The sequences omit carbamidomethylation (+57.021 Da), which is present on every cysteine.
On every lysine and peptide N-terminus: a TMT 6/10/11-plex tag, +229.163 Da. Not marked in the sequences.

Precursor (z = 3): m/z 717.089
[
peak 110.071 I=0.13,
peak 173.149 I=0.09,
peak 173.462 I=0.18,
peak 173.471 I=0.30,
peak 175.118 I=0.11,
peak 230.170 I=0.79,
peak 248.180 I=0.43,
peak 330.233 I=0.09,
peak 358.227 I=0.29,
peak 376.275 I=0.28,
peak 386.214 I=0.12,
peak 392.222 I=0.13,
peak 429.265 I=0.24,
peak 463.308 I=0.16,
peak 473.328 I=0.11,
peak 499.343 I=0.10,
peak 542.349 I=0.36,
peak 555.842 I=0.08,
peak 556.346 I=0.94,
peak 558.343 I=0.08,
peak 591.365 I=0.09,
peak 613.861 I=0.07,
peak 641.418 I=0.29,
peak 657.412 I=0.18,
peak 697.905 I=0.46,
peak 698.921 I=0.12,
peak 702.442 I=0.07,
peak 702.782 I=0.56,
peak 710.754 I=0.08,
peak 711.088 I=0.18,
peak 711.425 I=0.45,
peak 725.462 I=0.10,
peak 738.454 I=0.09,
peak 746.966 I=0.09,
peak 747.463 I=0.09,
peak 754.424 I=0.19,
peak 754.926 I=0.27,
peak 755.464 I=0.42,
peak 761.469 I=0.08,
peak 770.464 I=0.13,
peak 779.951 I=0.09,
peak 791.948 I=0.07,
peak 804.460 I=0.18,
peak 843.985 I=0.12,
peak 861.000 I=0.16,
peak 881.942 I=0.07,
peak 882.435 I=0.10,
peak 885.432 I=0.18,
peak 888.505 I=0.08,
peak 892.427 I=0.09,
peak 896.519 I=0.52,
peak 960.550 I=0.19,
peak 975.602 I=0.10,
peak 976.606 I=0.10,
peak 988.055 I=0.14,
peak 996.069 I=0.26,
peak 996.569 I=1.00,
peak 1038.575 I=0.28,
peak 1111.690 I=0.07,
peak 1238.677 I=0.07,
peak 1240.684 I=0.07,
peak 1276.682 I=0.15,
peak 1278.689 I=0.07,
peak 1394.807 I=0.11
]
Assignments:
mz,ion
376.275,y1 +K
463.308,y2 +S
591.365,y3 +Q
754.424,y4 +Y
1111.690,y5 +K
556.346,y5^2
613.861,y6^2 +D
1394.807,y8 +PA
697.905,y8^2
754.926,y9^2 +N
804.460,y10^2 +V
861.000,y11^2 +L
896.519,y12^2 +A
358.227,b1 +Q
429.265,b2 +A
542.349,b3 +L
641.418,b4 +V
755.464,b5 +N
1038.575,b8 +PAD
779.951,b10^2 +KY
843.985,b11^2 +Q
330.233,a1
711.088,precursor-H2O^3
230.170,intact tag
711.425,precursor-H2O^3 M+1
Candidate: QALVNPADKYQSK
Estimated confidence: confident
Alternative assignments: n/a
Molecular formula: C88[13C]12H164N21[15N]3O27
Calculated monoisotopic mass: 2148.2511 Da
Explained intensity: 54%
Cleavages seen: 11 of 12
Observed mass: 2148.245 Da
Stretches of unproven order: P6-A7

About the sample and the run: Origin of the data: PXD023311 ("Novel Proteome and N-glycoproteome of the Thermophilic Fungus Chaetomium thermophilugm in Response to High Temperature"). The sample is from Thermochaetoides thermophila. Recorded for this sample: strain: CGMCC 3.17990; material: mycelium; medium: CCM medium; time: 3 days growth; temperature: 30, 50 and 55 °C mixed in one TMT set; fraction: 16. Peptides were produced with trypsin as the protease. Run on Q Exactive Plus, fragmented with HCD.